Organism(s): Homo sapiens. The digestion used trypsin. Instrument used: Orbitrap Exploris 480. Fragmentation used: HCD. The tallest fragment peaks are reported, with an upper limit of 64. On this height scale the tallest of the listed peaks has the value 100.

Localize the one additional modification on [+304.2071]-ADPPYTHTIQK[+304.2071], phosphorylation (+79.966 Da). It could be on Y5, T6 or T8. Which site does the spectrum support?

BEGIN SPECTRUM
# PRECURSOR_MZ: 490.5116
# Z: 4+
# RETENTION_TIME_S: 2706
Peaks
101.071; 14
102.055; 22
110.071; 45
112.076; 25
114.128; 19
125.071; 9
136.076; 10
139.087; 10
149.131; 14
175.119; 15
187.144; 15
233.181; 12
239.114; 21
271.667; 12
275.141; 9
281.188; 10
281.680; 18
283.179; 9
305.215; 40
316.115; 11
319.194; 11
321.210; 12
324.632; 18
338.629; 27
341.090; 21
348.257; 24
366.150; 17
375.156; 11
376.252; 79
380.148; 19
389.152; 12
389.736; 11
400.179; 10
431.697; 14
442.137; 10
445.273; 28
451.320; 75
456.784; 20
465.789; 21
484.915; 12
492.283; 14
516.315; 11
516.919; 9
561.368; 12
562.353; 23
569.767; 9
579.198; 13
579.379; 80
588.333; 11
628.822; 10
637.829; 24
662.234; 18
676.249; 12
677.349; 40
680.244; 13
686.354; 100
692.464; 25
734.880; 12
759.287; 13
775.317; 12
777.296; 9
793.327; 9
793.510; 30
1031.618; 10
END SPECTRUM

Site assignment: Y5 ([+304.2071]-ADPPY[+79.9663]THTIQK[+304.2071]). With the modification on Y5 there is a fit to y6++ at 516.315 and y6 at 1031.618; with it on T6 there is not. Checked against y5++ at 465.789, y6++ at 516.315 and y4 at 793.510: Y5 fits, no fit for T8.

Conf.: 0.99
Annotation:
101.071 imm Q
110.071 imm H
136.076 imm Y
239.114 int TH
281.680 y2-NH3++
305.215 cleaved tag
341.090 int PY[+79.9663]
348.257 a1
376.252 b1
442.137 int PY[+79.9663]T
451.320 y1
456.784 y5-H2O++
465.789 y5++
516.315 y6++
561.368 y2-H2O
562.353 y2-NH3
579.198 int PY[+79.9663]TH
579.379 y2
588.333 b3
628.822 y7-H2O++
637.829 y7++
676.249 int PPY[+79.9663]TH
677.349 y8-H2O++
680.244 int PY[+79.9663]THT
686.354 y8++
692.464 y3
734.880 y9++
777.296 int PPY[+79.9663]THT
793.327 int PY[+79.9663]THTI
793.510 y4
1031.618 y6